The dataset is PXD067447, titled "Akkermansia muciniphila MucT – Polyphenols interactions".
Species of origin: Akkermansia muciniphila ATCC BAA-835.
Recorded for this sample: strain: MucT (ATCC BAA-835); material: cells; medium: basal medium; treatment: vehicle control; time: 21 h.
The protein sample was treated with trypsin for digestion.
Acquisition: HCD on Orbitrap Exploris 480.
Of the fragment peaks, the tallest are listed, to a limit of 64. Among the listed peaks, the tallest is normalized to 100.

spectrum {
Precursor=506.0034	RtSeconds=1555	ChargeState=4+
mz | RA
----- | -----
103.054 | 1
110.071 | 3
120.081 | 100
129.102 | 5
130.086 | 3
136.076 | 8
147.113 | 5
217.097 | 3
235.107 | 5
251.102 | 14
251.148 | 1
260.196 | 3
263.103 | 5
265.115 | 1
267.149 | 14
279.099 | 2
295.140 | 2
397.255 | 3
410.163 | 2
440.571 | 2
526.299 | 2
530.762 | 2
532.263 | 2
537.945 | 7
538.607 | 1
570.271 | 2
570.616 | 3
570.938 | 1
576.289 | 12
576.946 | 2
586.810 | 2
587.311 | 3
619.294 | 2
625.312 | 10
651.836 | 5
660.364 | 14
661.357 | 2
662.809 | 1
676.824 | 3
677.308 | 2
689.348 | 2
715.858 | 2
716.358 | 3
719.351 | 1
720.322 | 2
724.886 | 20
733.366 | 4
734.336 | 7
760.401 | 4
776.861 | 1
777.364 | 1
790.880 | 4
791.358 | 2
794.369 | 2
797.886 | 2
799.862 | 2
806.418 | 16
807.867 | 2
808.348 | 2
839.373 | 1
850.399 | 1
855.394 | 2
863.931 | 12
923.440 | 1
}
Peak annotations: 120.081 is imm F, 724.886 is y11²⁺, 806.418 is y12²⁺, 660.364 is y10²⁺, 267.149 is a2, 251.102 is internal DY-CO, 863.931 is y13²⁺, 576.289 is y13³⁺, 625.312 is y14³⁺, 136.076 is imm Y, 537.945 is y12³⁺, 235.107 is internal AY, 147.113 is y1, 263.103 is internal FD, 129.102 is y1-H2O, 760.401 is y6, 130.086 is y1-NH3, 110.071 is imm H, 260.196 is y2, 397.255 is y3, 279.099 is internal DY, 526.299 is y4, 295.140 is b2, 251.148 is internal HL
Peptide matches:
#1 FFDYEFRKQAYEHLK - near certain
Modified residues: none
Molecular formula: C97H133N23O25
Explained intensity: 75%
Bonds covered: 10 of 14
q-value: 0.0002
From protein: 6-phosphofructokinase (Amuc_0210, B2UMA5)
Position in protein: 76-90
Observed mass: 2019.984 Da
Residues whose order the peaks leave open: F6-Q9, A10-Y11